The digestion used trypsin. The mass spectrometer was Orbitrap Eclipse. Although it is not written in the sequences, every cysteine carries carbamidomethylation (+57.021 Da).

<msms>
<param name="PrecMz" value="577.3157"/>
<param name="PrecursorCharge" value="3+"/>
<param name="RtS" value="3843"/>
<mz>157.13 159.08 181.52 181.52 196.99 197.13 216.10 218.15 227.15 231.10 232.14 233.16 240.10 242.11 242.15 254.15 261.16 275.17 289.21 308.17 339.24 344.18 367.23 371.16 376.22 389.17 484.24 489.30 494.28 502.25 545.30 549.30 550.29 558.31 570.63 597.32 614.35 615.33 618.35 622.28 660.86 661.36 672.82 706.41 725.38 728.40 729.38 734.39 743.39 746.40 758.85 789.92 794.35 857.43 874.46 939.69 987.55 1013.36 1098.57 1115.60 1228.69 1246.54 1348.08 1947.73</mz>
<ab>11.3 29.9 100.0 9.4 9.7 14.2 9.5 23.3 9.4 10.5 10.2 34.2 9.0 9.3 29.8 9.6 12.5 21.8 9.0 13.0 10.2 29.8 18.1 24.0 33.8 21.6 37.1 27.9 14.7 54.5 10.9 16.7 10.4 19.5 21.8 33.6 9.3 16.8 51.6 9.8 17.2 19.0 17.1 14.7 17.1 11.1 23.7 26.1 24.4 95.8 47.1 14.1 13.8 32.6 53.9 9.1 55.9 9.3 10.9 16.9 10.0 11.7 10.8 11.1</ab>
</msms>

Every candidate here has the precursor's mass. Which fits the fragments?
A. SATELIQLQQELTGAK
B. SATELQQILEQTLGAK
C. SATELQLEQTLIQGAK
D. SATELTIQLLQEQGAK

Option A. Looking at matched b and y ions, we get 17 for A, 8 for B, 9 for C and 6 for D.

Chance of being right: 99%
Explained peaks: b2+ = 159.08; y2+ = 218.15; internal TE = 231.10; b3-H2O+ = 242.11; internal IQ = 242.15; y3+ = 275.17; internal TEL = 344.18; b4-H2O+ = 371.16; y4+ = 376.22; b4+ = 389.17; b5-H2O+ = 484.24; y5+ = 489.30; y9++ = 494.28; b5+ = 502.25; y10-H2O++ = 549.30; y10++ = 558.31; b6-H2O+ = 597.32; b6+ = 615.33; y6+ = 618.35; b7-H2O+ = 725.38; y7-H2O+ = 728.40; y7-NH3+ = 729.38; b7+ = 743.39; y7+ = 746.40; y8-NH3+ = 857.43; y8+ = 874.46; y9+ = 987.55; y10-NH3+ = 1098.57; y10+ = 1115.60; y11+ = 1228.69